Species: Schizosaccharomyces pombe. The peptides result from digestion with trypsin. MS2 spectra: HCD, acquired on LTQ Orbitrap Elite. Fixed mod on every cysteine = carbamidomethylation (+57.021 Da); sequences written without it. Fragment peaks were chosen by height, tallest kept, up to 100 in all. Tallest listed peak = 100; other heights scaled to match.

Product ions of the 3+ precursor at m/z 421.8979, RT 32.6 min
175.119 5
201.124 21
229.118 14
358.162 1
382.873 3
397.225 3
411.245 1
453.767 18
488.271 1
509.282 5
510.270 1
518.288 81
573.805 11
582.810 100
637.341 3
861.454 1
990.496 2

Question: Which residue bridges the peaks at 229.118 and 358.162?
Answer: Observed difference: 129.044. Matching residue: glutamate (E). Residue mass: 129.043.

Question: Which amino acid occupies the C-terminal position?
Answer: Arginine, i.e. R.

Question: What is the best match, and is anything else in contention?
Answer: VEEIRPEVHR (very strong, 99%)

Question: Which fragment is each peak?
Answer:
582.810,y9(2+)
518.288,y8(2+)
201.124,a2
453.767,y7(2+)
229.118,b2
573.805,y9-H2O(2+)
509.282,y8-H2O(2+)
175.119,y1
397.225,y6(2+)
637.341,y5
411.245,y3
358.162,b3

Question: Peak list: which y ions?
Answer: y1, y3, y5, y6, y7, y8 and y9.

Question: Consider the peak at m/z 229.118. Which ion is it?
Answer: It is b2 at m/z 229.118: the first 2 residues (VE), charge 1+.

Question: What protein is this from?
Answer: Elongator complex protein 1 (elp1, O59704), residues 1175 to 1184.

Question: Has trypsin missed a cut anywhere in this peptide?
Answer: No, none.